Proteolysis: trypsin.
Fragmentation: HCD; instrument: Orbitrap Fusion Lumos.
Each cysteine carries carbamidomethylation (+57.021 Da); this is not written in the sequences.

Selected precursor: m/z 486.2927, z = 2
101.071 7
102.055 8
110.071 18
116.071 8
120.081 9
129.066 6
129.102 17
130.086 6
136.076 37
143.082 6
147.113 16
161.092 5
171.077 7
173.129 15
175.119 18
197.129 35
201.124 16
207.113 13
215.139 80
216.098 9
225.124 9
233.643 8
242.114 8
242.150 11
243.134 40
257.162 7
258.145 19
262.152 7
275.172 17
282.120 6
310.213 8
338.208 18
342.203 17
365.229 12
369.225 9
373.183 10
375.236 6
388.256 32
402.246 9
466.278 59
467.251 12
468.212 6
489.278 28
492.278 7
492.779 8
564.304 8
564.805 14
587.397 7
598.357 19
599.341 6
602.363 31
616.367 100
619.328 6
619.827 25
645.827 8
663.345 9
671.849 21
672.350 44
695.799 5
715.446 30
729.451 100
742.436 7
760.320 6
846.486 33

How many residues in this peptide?
The peptide has 8 residues.

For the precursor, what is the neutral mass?
Neutral mass = 2 × (m/z − 1.00728) = 970.571 Da.

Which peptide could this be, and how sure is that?
EIIEVLQK 99%

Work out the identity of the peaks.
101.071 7 Imm-Q
102.055 8 a1
110.071 18 unknown
116.071 8 unknown
120.081 9 unknown
129.066 6 unknown
129.102 17 y1-18
130.086 6 y1-17
136.076 37 unknown
143.082 6 unknown
147.113 16 y1
161.092 5 unknown
171.077 7 unknown
173.129 15 unknown
175.119 18 unknown
197.129 35 unknown
201.124 16 unknown
207.113 13 unknown
215.139 80 a2
216.098 9 unknown
225.124 9 b2-18
233.643 8 unknown
242.114 8 unknown
242.150 11 int. LQ
243.134 40 b2
257.162 7 y2-18
258.145 19 y2-17
262.152 7 unknown
275.172 17 y2
282.120 6 unknown
310.213 8 unknown
338.208 18 b3-18
342.203 17 int. IEV
365.229 12 y6^2
369.225 9 unknown
373.183 10 unknown
375.236 6 unknown
388.256 32 y3
402.246 9 unknown
466.278 59 unknown
467.251 12 b4-18
468.212 6 unknown
489.278 28 unknown
492.278 7 unknown
492.779 8 unknown
564.304 8 unknown
564.805 14 unknown
587.397 7 unknown
598.357 19 y5-18
599.341 6 y5-17
602.363 31 unknown
616.367 100 y5
619.328 6 unknown
619.827 25 unknown
645.827 8 unknown
663.345 9 unknown
671.849 21 unknown
672.350 44 unknown
695.799 5 unknown
715.446 30 unknown
729.451 100 y6
742.436 7 unknown
760.320 6 unknown
846.486 33 unknown
Probably co-isolated: LSQSGHMLLNLSR, 3+, precursor 485.93. Ions: y1 175.12, b2 201.12, y2 262.15, y3 375.24, y4 489.28, y5 602.36, y6 715.45, y7 846.49